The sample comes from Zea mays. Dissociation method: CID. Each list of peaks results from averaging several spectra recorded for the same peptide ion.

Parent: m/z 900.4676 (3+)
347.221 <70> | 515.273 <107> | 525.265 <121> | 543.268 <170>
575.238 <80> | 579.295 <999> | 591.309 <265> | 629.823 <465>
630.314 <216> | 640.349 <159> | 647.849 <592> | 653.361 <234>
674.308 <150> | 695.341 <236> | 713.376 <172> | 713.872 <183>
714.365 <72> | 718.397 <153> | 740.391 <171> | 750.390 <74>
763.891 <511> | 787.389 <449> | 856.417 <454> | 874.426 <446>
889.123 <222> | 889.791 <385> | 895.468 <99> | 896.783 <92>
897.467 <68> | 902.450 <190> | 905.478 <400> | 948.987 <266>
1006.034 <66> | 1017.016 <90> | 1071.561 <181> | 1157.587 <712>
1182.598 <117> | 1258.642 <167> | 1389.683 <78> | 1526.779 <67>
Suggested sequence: VAGDSIMLSPPLIM(+15.99)TPNEVEEIISK
Est. probability: 90%
Also possible: none found
Formula: C118H199N27O40S2 | Theoretical neutral mass: 2698.3809 Da | Explained intensity: 48% | Bonds covered: 8 of 24
Fragment assignments:
m/z 347.22: y3
m/z 515.27: a6
m/z 525.27: b6-H2O
m/z 543.27: b6
m/z 579.30: y10^2+
m/z 629.82: y11^2+
m/z 630.31: y11^2+ 13C
m/z 674.31: b7
m/z 718.40: y6
m/z 787.39: b8
m/z 856.42: b9-H2O
m/z 874.43: b9
m/z 1157.59: y10
m/z 1258.64: y11